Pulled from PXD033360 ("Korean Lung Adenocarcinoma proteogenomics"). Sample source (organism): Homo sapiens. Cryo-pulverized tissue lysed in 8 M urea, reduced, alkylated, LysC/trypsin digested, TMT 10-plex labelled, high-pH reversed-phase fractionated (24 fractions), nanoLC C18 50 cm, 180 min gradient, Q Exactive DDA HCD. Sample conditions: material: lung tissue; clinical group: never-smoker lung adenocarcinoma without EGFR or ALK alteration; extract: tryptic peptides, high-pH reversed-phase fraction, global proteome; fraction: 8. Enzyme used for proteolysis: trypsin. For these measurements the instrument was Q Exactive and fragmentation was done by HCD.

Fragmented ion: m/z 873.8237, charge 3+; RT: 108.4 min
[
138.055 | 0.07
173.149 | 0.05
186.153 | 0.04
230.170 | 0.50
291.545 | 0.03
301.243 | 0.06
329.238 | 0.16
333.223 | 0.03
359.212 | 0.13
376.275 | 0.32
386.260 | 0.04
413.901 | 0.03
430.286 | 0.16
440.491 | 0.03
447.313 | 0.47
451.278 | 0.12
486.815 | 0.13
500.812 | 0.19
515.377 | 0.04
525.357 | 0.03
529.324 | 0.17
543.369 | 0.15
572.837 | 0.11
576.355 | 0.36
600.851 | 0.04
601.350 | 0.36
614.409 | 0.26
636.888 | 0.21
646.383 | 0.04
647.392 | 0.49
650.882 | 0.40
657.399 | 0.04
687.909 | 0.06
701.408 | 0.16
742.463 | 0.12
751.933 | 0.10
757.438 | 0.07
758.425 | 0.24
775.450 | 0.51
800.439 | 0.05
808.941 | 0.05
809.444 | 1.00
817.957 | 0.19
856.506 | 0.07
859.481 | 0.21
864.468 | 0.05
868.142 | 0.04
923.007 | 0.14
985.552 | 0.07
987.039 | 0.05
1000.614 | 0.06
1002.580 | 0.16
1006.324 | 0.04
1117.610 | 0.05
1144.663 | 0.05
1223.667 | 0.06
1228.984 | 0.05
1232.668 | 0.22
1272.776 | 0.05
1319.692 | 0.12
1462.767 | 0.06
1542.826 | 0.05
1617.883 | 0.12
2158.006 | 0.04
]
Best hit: [+229.1629]-EGK[+229.1629]QVGSGVTTDQVQAEAK[+229.1629], secure
Modified residues: a TMT 6/10/11-plex tag on the N-terminus, a TMT 6/10/11-plex tag on K3 and a TMT 6/10/11-plex tag on K19
Theoretical neutral mass: 2618.4484 Da
Backbone bonds with an ion: 15 of 18
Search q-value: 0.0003
Neutral mass: 2618.449 Da
Stretches of unproven order: G2-Q4, Q13-V14
Fragment assignments: y1 376.275, y2 447.313, y3 576.355, y4 647.392, y5 775.450, y7 1002.580, y8 1117.610, y10 1319.692, b1 359.212, b4 2+ 451.278, b5 1000.614, b5 2+ 500.812, b6 2+ 529.324, b7 1144.663, b7 2+ 572.837, b8 2+ 601.350, b9 2+ 650.882, b10 2+ 701.408, b11 2+ 751.933, b12 1617.883, b12 2+ 809.444, b14 2+ 923.007, b15 2+ 987.039, y2-NH3 430.286, y5-H2O 757.438, y5-NH3 758.425, y6-H2O 856.506, y7-NH3 985.552, b12-H2O 2+ 800.439, b13-H2O 2+ 864.468, parent-NH3 3+ 868.142, whole tag 230.170